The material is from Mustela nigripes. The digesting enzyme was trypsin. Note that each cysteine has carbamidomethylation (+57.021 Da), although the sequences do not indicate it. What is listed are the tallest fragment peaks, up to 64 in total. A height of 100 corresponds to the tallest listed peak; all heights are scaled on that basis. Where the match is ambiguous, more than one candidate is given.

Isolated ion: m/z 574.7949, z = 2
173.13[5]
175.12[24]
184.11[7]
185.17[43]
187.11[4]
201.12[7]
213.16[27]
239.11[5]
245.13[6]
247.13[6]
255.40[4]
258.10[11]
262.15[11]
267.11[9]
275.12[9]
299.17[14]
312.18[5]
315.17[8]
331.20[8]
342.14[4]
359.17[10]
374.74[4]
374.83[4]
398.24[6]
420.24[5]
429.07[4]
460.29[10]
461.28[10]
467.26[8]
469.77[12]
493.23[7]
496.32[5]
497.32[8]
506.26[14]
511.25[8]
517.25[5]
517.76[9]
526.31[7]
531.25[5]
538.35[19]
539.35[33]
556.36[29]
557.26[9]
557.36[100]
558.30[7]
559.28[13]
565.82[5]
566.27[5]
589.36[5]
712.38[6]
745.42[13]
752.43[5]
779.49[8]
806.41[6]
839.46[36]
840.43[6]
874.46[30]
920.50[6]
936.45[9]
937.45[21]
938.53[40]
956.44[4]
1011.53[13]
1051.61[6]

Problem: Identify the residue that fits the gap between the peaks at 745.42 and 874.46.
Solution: The difference is 129.04, which corresponds to glutamate (E), residue mass 129.04.

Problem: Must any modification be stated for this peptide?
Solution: Nope.

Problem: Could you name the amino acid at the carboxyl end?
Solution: It is arginine (R).

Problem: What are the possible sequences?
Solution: HHEAVDSVVR
Assignment confidence: 99%
Close rivals: -

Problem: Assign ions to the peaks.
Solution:
175.12,y1
247.13,a2
275.12,b2
460.29,y4
506.26,y9++
558.30,y5-NH3
566.27,precursor-NH3++
745.42,y7
874.46,y8
956.44,b9-H2O
1011.53,y9

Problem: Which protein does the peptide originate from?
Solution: Receptor expression-enhancing protein (REEP6, A0A8U0V8E3, Mustela putorius), residues 173 to 182.

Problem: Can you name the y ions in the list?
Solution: y1, y4, y7, y8 and y9.